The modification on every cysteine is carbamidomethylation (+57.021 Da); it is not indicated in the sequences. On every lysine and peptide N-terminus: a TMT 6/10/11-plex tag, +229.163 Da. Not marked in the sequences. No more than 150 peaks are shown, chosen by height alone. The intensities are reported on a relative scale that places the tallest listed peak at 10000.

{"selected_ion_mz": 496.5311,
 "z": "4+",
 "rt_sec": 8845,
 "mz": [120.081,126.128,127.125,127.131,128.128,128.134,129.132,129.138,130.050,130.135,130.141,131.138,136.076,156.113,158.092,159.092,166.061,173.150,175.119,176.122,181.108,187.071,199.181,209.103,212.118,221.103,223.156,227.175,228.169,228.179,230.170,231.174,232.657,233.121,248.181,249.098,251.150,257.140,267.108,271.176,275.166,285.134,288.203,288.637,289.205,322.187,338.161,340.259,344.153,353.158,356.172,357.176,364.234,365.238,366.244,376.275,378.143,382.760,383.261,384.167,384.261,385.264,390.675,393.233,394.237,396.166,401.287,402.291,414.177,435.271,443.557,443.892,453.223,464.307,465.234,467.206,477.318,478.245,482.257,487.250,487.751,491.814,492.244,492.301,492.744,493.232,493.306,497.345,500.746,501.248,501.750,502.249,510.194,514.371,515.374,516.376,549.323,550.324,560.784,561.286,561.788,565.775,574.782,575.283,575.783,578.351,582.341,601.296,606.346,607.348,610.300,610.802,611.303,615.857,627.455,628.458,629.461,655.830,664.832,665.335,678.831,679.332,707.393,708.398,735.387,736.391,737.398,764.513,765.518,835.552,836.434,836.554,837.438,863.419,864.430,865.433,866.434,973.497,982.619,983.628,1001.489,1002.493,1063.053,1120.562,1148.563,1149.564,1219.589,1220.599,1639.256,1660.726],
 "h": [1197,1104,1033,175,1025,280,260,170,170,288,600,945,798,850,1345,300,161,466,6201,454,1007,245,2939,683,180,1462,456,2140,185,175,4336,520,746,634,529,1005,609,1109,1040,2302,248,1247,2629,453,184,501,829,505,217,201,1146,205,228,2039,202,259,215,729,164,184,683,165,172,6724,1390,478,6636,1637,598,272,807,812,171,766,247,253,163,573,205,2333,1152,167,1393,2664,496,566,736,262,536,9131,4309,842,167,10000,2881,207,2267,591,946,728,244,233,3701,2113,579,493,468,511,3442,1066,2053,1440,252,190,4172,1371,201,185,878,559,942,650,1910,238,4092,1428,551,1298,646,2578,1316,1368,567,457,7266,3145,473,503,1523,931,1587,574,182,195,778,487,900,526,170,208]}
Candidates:
* YVGGQ(+0.98)EHFAHLLILR (almost certain, 99%)
PTMs: deamidation on Q5 | Monoisotopic mass: 1982.0941 Da | Precursor error: +0.6 ppm | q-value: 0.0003 | Protein match: Alpha-1-acid glycoprotein 1 (ORM1, P02763) | Observed mass: 1982.095 Da
Peak identities: 120.081 (immonium F) | 126.128 (tag reporter) | 127.125 (tag reporter) | 127.131 (tag reporter) | 128.128 (tag reporter) | 128.134 (tag reporter) | 129.132 (tag reporter) | 129.138 (tag reporter) | 130.135 (tag reporter) | 130.141 (tag reporter) | 131.138 (tag reporter) | 136.076 (immonium Y) | 158.092 (y1-NH3) | 175.119 (y1) | 176.122 (y1 isotope) | 181.108 (internal AH-CO) | 187.071 (internal GQ(+0.98)) | 199.181 (internal LL-CO) | 209.103 (internal AH) | 223.156 (internal HL-CO) | 227.175 (internal LL) | 228.179 (internal LL isotope) | 230.170 (tag ion) | 231.174 (tag ion isotope) | 249.098 (internal EH-H2O) | 251.150 (internal HL) | 257.140 (internal HF-CO) | 267.108 (internal EH) | 271.176 (y2-NH3) | 285.134 (internal HF) | 288.203 (y2) | 289.205 (y2 isotope) | 322.187 (internal AHL) | 340.259 (internal LLI) | 356.172 (internal HFA) | 357.176 (internal HFA isotope) | 364.234 (internal HLL) | 365.238 (a1) | 366.244 (a1 isotope) | 382.760 (y6 2+) | 383.261 (y6 2+ isotope) | 384.261 (y3-NH3) | 385.264 (y3-NH3 isotope) | 393.233 (b1) | 394.237 (b1 isotope) | 396.166 (internal EHF-H2O) | 401.287 (y3) | 402.291 (y3 isotope) | 414.177 (internal EHF) | 435.271 (internal AHLL) | 464.307 (a2) | 477.318 (internal HLLI) | 491.814 (y8 2+) | 492.244 (b7-H2O 2+) | 492.301 (b2) | 492.744 (b7-H2O 2+ isotope) | 493.232 (internal HFAH) | 493.306 (b2 isotope) | 501.248 (b7 2+) | 501.750 (b7 2+ isotope) | 502.249 (b7 2+ 2nd isotope) | 514.371 (y4) | 515.374 (y4 isotope) | 516.376 (y4 2nd isotope) | 549.323 (b3) | 550.324 (b3 isotope) | 565.775 (b8-H2O 2+) | 574.782 (b8 2+) | 575.283 (b8 2+ isotope) | 575.783 (b8 2+ 2nd isotope) | 578.351 (a4) | 601.296 (b9-H2O 2+) | 606.346 (b4) | 607.348 (b4 isotope) | 610.300 (b9 2+) | 610.802 (b9 2+ isotope) | 611.303 (b9 2+ 2nd isotope) | 615.857 (y10-H2O 2+) | 627.455 (y5) | 628.458 (y5 isotope) | 629.461 (y5 2nd isotope) | 678.831 (b10 2+) | 679.332 (b10 2+ isotope) | 707.393 (a5) | 708.398 (a5 isotope) | 735.387 (b5) | 736.391 (b5 isotope) | 737.398 (b5 2nd isotope) | 764.513 (y6) | 765.518 (y6 isotope) | 835.552 (y7) | 836.434 (a6) | 836.554 (y7 isotope) | 837.438 (a6 isotope) | 864.430 (b6) | 865.433 (b6 isotope) | 866.434 (b6 2nd isotope) | 973.497 (a7) | 982.619 (y8) | 983.628 (y8 isotope) | 1001.489 (b7) | 1002.493 (b7 isotope) | 1120.562 (a8) | 1148.563 (b8) | 1149.564 (b8 isotope) | 1219.589 (b9) | 1220.599 (b9 isotope)

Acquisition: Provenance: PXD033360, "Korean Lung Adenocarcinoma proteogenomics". Source species: Homo sapiens. Conditions of this sample: material: lung tissue; clinical group: never-smoker lung adenocarcinoma without EGFR or ALK alteration; extract: tryptic peptides, high-pH reversed-phase fraction, global proteome; fraction: 9. Enzyme: trypsin. Measured on Q Exactive (HCD).